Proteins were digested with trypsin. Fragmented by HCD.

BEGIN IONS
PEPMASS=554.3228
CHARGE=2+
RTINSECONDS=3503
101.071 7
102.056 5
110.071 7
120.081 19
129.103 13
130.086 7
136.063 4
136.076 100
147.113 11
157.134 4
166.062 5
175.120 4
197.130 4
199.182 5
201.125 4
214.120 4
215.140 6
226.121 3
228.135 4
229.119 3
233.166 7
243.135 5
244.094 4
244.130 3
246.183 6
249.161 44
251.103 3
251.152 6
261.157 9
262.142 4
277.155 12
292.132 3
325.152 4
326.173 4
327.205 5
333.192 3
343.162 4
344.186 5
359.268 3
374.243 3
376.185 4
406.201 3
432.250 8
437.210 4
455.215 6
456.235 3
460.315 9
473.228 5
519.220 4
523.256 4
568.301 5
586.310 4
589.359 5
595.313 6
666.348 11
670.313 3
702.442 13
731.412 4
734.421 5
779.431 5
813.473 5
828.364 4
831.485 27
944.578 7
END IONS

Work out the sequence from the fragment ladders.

The precursor m/z of 554.3228 at charge 2+ translates to a neutral mass of 1106.631 Da.

With water plus a proton (19.018) as the starting point, the y ladder from the C-terminus reads:
y1 147.113: +128.095 = K
y2 246.183: +99.070 = V
y3 359.268: +113.085 = L/I
y4 460.315: +101.047 = T
y5 589.359: +129.044 = E
y6 702.442: +113.083 = L/I
y7 831.485: +129.043 = E
y8 944.578: +113.093 = L/I
From the last y ion to the whole peptide (MH+): 163.06 = Y

Here is the b series, read from the N-terminus and starting from a proton (1.007):
b2 277.155: +276.148 = a gap (could be L/I + Y, in either order)
b3 406.201: +129.046 = E

Assigned peptide YLEIETLVK, theoretical mass 1106.622 Da. The masses do not tell L from I, so that choice is not read from the ladders.

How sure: high
Matched peaks:
136.08 → Y immonium
249.16 → a2
831.49 → y7
702.44 → y6
129.10 → y1-H2O
277.16 → b2
147.11 → y1
460.32 → y4
944.58 → y8
130.09 → y1-NH3
215.14 → internal-TL
246.18 → y2
243.14 → internal-LE
344.19 → internal-IET
813.47 → y7-H2O
589.36 → y5
473.23 → internal-EIET
102.06 → E immonium
197.13 → internal-TL-H2O
326.17 → internal-IET-H2O
359.27 → y3
406.20 → b3